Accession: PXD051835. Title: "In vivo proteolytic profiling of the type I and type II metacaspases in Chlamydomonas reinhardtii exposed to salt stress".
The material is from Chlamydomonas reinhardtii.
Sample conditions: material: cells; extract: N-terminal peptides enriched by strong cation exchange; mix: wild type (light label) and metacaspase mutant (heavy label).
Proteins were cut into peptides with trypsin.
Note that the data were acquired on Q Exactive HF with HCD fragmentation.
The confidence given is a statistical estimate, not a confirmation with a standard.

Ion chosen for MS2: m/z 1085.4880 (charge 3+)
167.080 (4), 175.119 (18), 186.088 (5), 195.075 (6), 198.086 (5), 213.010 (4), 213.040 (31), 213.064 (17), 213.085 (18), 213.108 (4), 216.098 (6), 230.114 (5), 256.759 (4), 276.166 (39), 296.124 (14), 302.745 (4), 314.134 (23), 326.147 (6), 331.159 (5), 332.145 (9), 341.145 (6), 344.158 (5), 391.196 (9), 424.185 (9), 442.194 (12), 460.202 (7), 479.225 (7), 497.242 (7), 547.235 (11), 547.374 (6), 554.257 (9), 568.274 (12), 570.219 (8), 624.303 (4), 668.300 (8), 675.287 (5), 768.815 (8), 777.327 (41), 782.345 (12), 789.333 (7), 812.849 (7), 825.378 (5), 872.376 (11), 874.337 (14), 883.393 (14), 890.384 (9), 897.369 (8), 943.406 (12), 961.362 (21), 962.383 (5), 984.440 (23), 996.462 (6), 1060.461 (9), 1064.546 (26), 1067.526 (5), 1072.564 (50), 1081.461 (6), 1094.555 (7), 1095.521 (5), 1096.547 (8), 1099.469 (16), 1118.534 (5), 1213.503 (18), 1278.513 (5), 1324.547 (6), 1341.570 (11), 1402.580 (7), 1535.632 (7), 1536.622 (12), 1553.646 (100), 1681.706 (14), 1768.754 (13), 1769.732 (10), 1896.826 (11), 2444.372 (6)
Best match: (ac)-STTQSQNTAVGQLGASGAPDQNDTTNNYDTR, probability 0.99
Mods: acetylation on the N-terminus | Elemental formula: C129H204N42O57 | Calculated mass: 3253.4355 Da | Precursor mass error: +2.0 ppm | Protein: VWFA domain-containing protein (CHLRE_12g500550v5, A0A2K3D393) | Location: 2-32 | Protein's organism: Chlamydomonas reinhardtii | Measured neutral mass: 3253.442 Da
What each peak is:
mz,ion
175.119,y1
186.088,internal GQ
198.086,internal QS-H2O
213.085,b2-H2O
216.098,internal QS
230.114,internal TQ
276.166,y2
314.134,b3-H2O
326.147,internal QSQ-H2O
331.159,internal TTQ
332.145,b3
341.145,internal PDQ
344.158,internal QSQ
391.196,y3
442.194,y7++
460.202,b4
547.235,b5
554.257,y4
570.219,internal PDQND
668.300,y5
675.287,b6
768.815,y13-NH3++
777.327,y13++
782.345,y6
789.333,b7
812.849,y14++
872.376,b8-H2O
883.393,y7
890.384,b8
943.406,b9-H2O
984.440,y8
1060.461,y20-H2O++
1081.461,y9-H2O
1099.469,y9
1213.503,y10
1324.547,y11-NH3
1341.570,y11
1535.632,y13-H2O
1536.622,y13-NH3
1553.646,y13
1681.706,y15
1768.754,y16
1896.826,y18